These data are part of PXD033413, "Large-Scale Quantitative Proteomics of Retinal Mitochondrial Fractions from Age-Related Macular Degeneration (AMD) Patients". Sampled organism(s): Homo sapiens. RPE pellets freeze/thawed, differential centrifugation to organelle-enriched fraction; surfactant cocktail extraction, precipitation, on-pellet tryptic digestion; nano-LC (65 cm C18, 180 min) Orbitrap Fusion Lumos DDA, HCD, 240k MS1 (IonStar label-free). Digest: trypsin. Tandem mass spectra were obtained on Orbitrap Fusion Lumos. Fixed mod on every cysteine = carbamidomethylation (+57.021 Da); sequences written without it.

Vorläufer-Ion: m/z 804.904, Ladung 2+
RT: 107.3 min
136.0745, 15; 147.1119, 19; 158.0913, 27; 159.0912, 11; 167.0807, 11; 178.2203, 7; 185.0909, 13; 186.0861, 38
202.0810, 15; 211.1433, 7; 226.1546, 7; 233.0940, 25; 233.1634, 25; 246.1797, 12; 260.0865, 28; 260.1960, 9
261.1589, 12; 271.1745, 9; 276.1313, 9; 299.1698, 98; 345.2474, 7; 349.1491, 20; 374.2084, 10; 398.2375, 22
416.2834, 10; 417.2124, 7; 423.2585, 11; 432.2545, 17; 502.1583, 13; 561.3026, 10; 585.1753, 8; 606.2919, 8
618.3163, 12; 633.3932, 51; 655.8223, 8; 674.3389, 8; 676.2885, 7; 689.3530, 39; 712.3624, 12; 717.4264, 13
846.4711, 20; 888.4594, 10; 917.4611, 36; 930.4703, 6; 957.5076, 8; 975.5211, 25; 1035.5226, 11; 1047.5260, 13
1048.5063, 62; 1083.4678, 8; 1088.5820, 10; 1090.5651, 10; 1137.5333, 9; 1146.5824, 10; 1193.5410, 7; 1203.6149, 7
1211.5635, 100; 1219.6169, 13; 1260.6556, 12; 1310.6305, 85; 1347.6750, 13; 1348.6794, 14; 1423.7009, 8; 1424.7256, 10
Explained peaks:
y(1)	147.1119
y(3)	432.2545
y(5)	618.3163
y(6)	689.3530
y(8)	917.4611
y(9)	1048.5063
y(10)	1211.5635
y(10)(2+)	606.2919
y(11)	1310.6305
y(11)(2+)	655.8223
y(12)(2+)	712.3624
b(2)	186.0861
b(3)	299.1698
b(4)	398.2375
b(5)	561.3026
a(2)	158.0913
a(3)	271.1745
imm(Y)	136.0745
Interpretation: NAIVYMIDAADREK
Match confidence: near certain, 99%
Mods: none
Chemical formula: C69H113N19O23S
Intensity explained: 52%
Backbone bonds with an ion: 9 of 13
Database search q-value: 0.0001